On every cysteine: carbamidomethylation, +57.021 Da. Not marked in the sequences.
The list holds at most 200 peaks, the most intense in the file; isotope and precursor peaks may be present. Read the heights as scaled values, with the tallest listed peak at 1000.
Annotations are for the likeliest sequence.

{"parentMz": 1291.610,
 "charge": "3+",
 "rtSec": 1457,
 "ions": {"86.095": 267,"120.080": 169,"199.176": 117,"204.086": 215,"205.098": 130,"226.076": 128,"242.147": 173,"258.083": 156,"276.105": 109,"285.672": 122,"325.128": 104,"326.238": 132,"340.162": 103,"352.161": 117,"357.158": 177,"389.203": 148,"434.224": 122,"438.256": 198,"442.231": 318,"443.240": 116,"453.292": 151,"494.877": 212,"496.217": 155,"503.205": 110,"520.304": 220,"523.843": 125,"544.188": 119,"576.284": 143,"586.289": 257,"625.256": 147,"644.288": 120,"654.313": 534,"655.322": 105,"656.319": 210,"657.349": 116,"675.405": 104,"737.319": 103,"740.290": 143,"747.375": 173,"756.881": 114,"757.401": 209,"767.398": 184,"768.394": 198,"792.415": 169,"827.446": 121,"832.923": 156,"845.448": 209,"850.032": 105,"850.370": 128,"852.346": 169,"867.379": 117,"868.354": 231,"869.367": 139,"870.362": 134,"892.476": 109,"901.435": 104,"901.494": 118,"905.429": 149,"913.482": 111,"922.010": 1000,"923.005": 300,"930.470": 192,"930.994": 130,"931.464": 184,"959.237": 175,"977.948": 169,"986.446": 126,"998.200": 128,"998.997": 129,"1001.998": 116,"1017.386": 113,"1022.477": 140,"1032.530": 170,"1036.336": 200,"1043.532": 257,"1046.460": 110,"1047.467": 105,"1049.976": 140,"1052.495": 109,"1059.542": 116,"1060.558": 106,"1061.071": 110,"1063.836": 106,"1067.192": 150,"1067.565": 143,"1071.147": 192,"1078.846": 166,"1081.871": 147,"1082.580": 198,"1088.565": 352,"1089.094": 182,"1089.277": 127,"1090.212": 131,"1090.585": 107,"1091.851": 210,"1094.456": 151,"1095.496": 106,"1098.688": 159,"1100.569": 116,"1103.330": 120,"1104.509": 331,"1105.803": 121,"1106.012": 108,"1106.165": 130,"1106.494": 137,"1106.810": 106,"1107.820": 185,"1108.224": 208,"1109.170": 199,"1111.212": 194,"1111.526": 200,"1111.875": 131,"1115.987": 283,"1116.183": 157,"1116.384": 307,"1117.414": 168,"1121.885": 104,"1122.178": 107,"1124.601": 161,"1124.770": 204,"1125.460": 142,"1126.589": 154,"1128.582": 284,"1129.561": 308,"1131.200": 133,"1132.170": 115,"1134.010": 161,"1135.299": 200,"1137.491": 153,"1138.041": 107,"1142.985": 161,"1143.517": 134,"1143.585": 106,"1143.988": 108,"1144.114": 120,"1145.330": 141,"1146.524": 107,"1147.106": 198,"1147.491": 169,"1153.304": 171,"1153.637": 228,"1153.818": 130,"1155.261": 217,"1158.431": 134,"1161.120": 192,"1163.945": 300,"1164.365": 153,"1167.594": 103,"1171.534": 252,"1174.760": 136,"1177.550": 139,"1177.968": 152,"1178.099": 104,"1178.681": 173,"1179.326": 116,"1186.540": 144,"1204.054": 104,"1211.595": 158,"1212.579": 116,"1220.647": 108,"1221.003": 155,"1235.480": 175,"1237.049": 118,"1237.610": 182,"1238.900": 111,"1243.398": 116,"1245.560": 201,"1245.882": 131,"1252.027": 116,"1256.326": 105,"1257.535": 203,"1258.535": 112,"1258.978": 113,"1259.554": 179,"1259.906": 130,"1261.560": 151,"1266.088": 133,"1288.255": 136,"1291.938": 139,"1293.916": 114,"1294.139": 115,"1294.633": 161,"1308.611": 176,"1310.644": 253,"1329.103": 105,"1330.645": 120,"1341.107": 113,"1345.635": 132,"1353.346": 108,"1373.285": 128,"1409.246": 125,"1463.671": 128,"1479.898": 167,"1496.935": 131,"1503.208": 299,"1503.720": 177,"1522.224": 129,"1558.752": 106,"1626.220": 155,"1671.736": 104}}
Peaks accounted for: 442.231: y4+ | 654.313: y6+ +PD | 767.398: y7+ +I | 930.470: y8+ +Y | 1043.532: y9+ +I | 756.881: y13++ | 792.415: y14++ +A | 913.482: y16++ +IE | 1308.611: y23++ | 1503.208: y26++ +PYE | 205.098: b2+ +GF | 352.161: b3+ +F | 740.290: b6+ +ICD | 868.354: b7+ +Q | 1257.535: b10+ +PYE | 1558.752: y27-NH3++ | 86.095: immonium L/I | 120.080: immonium F | 655.322: y6+ isotope | 1258.535: b10+ isotope | 1503.720: y26++ isotope
Sequence: GFFICDQPYEPVSPYSCIEAPCVLIYIPDGHTK
Assignment confidence: 60%
Runners-up: something else [40%]

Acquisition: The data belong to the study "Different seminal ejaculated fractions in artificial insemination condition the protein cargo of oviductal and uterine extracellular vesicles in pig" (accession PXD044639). The sample was sourced from Sus scrofa domesticus. Enzyme: trypsin. Precursors were fragmented using CID.